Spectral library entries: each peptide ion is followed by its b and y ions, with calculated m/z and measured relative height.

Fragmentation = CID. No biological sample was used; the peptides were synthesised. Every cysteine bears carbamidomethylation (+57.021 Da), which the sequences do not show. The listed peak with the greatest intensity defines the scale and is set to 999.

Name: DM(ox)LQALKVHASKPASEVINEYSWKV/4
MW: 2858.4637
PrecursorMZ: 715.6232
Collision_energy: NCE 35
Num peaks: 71
246.181 150 y2+
260.150 3 y4++
263.070 123 b2+
375.202 15 b10+++
376.154 64 b3+
404.213 8 b11+++
406.203 7 y6++
432.261 74 y3+
446.911 15 b12+++
458.252 37 b8++
463.224 51 y7++
504.212 60 b4+
519.293 268 y4+
526.781 140 b9++
531.952 41 b15+++
550.623 52 y14+++
562.300 35 b10++
569.301 150 y9++
574.966 206 b16+++
575.249 206 b5+
603.312 143 y16+++
605.816 68 b11++
607.989 632 b17+++
645.684 725 b18+++
648.999 158 y17+++
669.864 38 b12++
677.338 310 y11++
682.356 662 y5+
683.698 422 b19+++
688.333 329 b6+
718.390 6 b13++
724.720 33 y19+++
726.712 220 b20+++
753.909 79 b14++
761.383 32 y13++
762.414 84 y20+++
781.067 328 b21+++
811.398 320 y6+
816.428 65 b7+
825.430 68 y14++
828.780 460 y22+++
861.946 328 b16++
866.474 999 y23+++
868.946 79 y15++
904.465 114 y16++
911.480 676 b17++
914.802 112 b24+++
915.486 303 y24+++
915.497 303 b8+
925.441 772 y7+
968.022 351 b18++
1022.529 72 y18++
1025.043 132 b19++
1038.526 314 y8+
1052.556 30 b9+
1086.576 24 y19++
1089.565 128 b20++
1123.593 14 b10+
1137.594 80 y9+
1171.096 44 b21++
1178.637 15 y21++
1210.625 19 b11+
1214.612 153 b22++
1242.666 17 y22++
1266.636 20 y10+
1299.208 16 y23++
1338.720 11 b12+
1353.668 7 y11+
1424.706 2 y12+
1521.758 10 y13+
1649.853 2 y14+

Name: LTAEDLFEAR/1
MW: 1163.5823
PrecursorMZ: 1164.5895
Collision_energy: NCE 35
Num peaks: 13
375.199 7 y3+
415.219 7 b4+
522.267 41 y4+
530.246 37 b5+
635.351 999 y5+
643.330 20 b6+
750.378 301 y6+
790.398 15 b7+
879.421 24 y7+
919.441 12 b8+
950.458 55 y8+
990.478 15 b9+
1051.505 19 y9+

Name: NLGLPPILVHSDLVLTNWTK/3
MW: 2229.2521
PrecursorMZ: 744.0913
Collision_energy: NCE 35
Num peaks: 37
228.134 32 b2+
248.160 1 y2+
285.156 84 b3+
398.240 90 b4+
431.245 1 y7++
434.240 2 y3+
495.293 2 b5+
545.301 2 y9++
548.283 2 y4+
571.340 1 b11++
628.854 5 b12++
649.330 5 y5+
657.346 4 y11++
685.396 3 b13++
706.880 7 y12++
734.930 52 b14++
762.414 5 y6+
763.422 4 y13++
791.472 2 b15++
818.513 1 b8+
841.996 4 b16++
861.483 3 y7+
868.491 8 y15++
899.017 3 b17++
917.017 999 y16++
917.582 999 b9+
973.559 51 y17++
974.567 18 y8+
1002.070 438 y18++
1042.581 2 b19++
1054.641 1 b10+
1089.594 2 y9+
1176.626 3 y10+
1313.685 3 y11+
1412.753 1 y12+
1525.837 1 y13+
1581.936 1 b15+

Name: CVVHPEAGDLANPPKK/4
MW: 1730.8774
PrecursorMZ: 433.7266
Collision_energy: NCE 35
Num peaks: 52
138.108 4 y2++
147.113 32 y1+
157.109 14 y4+++
195.124 5 y5+++
235.160 166 y4++
248.620 24 b4++
256.497 5 y7+++
260.106 93 b2+
275.208 36 y2+
292.182 115 y5++
294.840 14 y8+++
297.147 4 b5++
313.847 8 y9+++
327.700 52 y6++
337.526 12 y10+++
359.175 29 b3+
361.668 51 b6++
372.261 92 y3+
384.242 185 y7++
397.187 38 b7++
412.891 999 y12+++
425.697 46 b8++
458.577 103 y13+++
469.313 551 y4+
470.267 188 y9++
483.211 265 b9++
491.600 674 y14+++
496.234 205 b4+
505.785 77 y10++
524.623 72 y15+++
529.265 38 b15+++
539.753 516 b10++
570.306 35 y11++
575.271 168 b11++
583.356 231 y5+
593.286 50 b5+
618.833 272 y12++
632.293 60 b12++
654.393 46 y6+
687.362 9 y13++
722.329 15 b6+
729.346 1 b14++
767.477 8 y7+
786.431 1 y15++
793.366 6 b7+
793.393 6 b15++
850.388 5 b8+
882.504 4 y8+
965.415 142 b9+
1010.563 2 y10+
1078.499 16 b10+
1149.536 4 b11+

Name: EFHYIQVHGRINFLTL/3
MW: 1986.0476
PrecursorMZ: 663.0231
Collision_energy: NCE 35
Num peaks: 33
233.150 305 y2+
277.118 24 b2+
289.124 6 b4++
346.234 18 y3+
409.695 3 b6++
414.177 62 b3+
459.229 25 b7++
467.279 10 y8++
493.302 47 y4+
527.759 156 b8++
535.809 117 y9++
556.270 27 b9++
577.241 106 b4+
585.343 196 y10++
607.345 362 y5+
634.320 74 b10++
649.372 93 y11++
690.325 34 b5+
690.862 34 b11++
705.914 150 y12++
747.884 82 b12++
787.446 359 y13++
818.383 24 b6+
821.418 275 b13++
855.976 241 y14++
876.530 8 y7+
877.960 999 b14++
917.452 40 b7+
928.484 425 b15++
929.510 160 y15++
933.552 103 y8+
1070.611 30 y9+
1169.679 9 y10+

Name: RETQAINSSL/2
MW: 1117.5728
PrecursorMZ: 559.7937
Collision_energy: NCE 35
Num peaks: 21
219.134 132 y2+
286.151 30 b2+
293.651 3 b5++
306.166 108 y3+
350.193 45 b6++
387.199 40 b3+
407.214 78 b7++
420.209 541 y4+
450.730 178 b8++
494.246 388 b9++
515.257 230 b4+
533.293 331 y5+
586.294 171 b5+
604.330 102 y6+
699.378 999 b6+
732.389 23 y7+
813.421 326 b7+
833.436 22 y8+
900.453 252 b8+
962.479 1 y9+
987.485 64 b9+